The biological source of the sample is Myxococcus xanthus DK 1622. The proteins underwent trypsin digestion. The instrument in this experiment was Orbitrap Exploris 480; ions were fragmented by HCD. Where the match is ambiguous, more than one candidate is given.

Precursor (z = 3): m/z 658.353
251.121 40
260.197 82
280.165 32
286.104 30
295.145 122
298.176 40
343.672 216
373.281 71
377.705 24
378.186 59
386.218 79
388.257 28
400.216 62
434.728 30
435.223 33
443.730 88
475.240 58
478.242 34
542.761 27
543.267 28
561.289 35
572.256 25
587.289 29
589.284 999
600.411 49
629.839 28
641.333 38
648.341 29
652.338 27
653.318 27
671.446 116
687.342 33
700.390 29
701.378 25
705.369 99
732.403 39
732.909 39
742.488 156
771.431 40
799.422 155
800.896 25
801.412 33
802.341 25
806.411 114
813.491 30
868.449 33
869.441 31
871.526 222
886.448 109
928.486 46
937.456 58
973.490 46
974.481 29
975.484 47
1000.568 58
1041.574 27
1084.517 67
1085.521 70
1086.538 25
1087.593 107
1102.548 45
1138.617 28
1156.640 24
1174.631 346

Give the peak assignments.
260.197 -> y(2) | 373.281 -> y(3) | 600.411 -> y(5) | 671.446 -> y(6) | 742.488 -> y(7) | 871.526 -> y(8) | 1000.568 -> y(9) | 1087.593 -> y(10) | 1174.631 -> y(11) | 475.240 -> b(4) | 589.284 -> b(5) | 295.145 -> b(5)++ | 343.672 -> b(6)++ | 799.422 -> b(7) | 400.216 -> b(7)++ | 886.448 -> b(8) | 443.730 -> b(8)++ | 973.490 -> b(9) | 800.896 -> b(15)++ | 572.256 -> b(5)-NH3 | 868.449 -> b(8)-H2O | 434.728 -> b(8)-H2O++ | 435.223 -> b(8)-NH3++ | 478.242 -> b(9)-H2O++ | 1084.517 -> b(10)-H2O | 542.761 -> b(10)-H2O++ | 561.289 -> a(5) | 771.431 -> a(7) | 280.165 -> int. PLS-H2O | 298.176 -> int. PLS | 543.267 -> b(10)-H2O++ iso1 | 1085.521 -> b(10)-H2O iso1

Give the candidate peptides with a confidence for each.
RNGFNPLSSEEAANILIK [confident, 99%]